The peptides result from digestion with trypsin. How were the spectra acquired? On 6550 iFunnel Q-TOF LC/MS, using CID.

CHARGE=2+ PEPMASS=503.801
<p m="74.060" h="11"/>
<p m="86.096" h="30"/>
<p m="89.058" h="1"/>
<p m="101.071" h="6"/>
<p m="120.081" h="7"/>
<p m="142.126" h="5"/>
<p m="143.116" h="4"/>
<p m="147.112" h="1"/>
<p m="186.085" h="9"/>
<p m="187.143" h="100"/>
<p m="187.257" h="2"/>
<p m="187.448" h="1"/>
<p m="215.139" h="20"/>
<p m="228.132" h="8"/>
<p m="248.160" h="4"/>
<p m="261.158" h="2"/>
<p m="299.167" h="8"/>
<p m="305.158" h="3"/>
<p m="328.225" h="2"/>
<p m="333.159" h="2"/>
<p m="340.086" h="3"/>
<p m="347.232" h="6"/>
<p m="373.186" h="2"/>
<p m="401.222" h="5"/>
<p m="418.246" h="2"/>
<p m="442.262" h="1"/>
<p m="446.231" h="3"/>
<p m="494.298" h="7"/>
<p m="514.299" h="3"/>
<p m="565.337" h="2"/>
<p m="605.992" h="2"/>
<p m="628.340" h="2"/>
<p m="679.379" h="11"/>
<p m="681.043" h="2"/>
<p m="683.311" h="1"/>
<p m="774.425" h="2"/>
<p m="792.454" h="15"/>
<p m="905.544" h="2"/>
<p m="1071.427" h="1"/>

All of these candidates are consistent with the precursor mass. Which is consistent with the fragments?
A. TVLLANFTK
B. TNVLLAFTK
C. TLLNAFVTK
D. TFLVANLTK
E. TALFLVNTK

Best fit: C
Totals of matched b and y ions: 3 for A, 3 for B, 11 for C, 3 for D and 3 for E.

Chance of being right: 0.99
Peak identities: 147.112 is y1+ +K, 248.160 is y2+ +T, 347.232 is y3+ +V, 494.298 is y4+ +F, 565.337 is y5+ +A, 679.379 is y6+ +N, 792.454 is y7+ +L, 905.544 is y8+ +L, 215.139 is b2+ +TL, 328.225 is b3+ +L, 442.262 is b4+ +N, 74.060 is a1+, 187.143 is a2+, 228.132 is internal-LN, 333.159 is internal-NAF, 86.096 is imm(L/I), 120.081 is imm(F)